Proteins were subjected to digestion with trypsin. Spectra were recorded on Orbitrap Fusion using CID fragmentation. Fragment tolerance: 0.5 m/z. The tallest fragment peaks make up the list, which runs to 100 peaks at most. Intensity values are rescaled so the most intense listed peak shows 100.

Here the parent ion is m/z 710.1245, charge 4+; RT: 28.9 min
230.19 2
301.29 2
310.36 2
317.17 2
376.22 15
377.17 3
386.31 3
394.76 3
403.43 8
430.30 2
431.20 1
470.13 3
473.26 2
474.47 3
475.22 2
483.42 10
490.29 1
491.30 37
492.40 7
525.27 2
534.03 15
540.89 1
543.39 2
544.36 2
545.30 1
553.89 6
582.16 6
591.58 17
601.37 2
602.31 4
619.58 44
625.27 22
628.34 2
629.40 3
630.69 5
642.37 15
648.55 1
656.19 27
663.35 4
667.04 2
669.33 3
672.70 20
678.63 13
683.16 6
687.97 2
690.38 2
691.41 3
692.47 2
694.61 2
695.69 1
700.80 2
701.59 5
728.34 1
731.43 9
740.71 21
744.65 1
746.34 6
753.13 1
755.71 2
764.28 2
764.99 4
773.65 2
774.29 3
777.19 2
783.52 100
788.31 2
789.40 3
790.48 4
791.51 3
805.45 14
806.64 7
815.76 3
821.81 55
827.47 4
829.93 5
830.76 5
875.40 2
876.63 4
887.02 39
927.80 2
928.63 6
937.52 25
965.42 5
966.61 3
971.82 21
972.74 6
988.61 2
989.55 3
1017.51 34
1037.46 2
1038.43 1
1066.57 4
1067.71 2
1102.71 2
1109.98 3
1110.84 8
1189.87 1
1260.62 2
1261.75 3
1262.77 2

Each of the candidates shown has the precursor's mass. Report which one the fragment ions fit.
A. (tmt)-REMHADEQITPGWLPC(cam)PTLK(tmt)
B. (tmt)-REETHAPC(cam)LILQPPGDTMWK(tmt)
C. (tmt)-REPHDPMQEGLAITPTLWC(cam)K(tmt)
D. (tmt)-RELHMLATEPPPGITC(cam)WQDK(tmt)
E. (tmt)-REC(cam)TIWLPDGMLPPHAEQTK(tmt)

D, sequence (tmt)-RELHMLATEPPPGITC(cam)WQDK(tmt). b and y ions with a match: 7 for A, 7 for B, 5 for C, 32 for D and 13 for E.

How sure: firm, 99%
Ion assignments:
376.22	y(1)
377.17	y(1) 13C
386.31	b(1)
403.43	y(4)(2+)
473.26	y(2)-18
483.42	y(5)(2+)
491.30	y(2)
492.40	y(2) 13C
534.03	y(6)(2+)
591.58	b(8)(2+) or b(14)(3+)
601.37	y(3)-18
602.31	y(3)-17
619.58	y(3)
625.27	b(15)(3+)
628.34	b(3)
656.19	b(9)(2+)
672.70	b(16)-18(3+) or b(16)-17(3+)
678.63	b(16)(3+)
740.71	b(17)(3+)
783.52	b(18)(3+)
805.45	y(4)
806.64	y(4) 13C
821.81	b(19)(3+)
829.93	b(13)(2+)
965.42	y(5)
966.61	y(5) 13C
971.82	y(15)(2+)
1017.51	b(16)(2+)
1066.57	y(6)
1067.71	y(6) 13C